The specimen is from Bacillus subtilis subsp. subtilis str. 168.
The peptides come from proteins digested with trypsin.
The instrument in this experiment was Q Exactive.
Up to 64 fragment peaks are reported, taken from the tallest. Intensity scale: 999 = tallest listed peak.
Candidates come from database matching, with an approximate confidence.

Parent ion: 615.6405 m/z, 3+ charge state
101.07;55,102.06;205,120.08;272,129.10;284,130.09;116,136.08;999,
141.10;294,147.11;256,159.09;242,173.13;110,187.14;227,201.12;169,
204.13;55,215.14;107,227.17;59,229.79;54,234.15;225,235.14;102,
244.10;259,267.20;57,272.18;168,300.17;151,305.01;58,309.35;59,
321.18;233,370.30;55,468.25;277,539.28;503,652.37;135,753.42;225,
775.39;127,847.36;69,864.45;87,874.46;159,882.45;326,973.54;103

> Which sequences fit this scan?
IWNGTEYVETIAFSSK (high, 99%)

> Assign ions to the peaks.
102.06 [E immonium], 120.08 [F immonium], 129.10 [y1-H2O+], 130.09 [y1-NH3+], 136.08 [Y immonium], 147.11 [y1+], 159.09 [W immonium], 187.14 [internal TI-CO], 215.14 [internal TI], 234.15 [y2+], 272.18 [a2+], 300.17 [b2+], 321.18 [y3+], 468.25 [y4+], 539.28 [y5+], 652.37 [y6+], 753.42 [y7+], 847.36 [b7-NH3+], 864.45 [y8-H2O+], 882.45 [y8+]

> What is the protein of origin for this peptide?
Flagellar hook-associated protein 2 (fliD, P39738), residues 171 to 186.

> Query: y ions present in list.
y1, y2, y3, y4, y5, y6, y7 and y8.

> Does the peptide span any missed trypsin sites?
No missed cleavages.

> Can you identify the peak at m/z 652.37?
The peak at m/z 652.37 belongs to y6+, i.e. the last 6 residues (IAFSSK), charge 1+.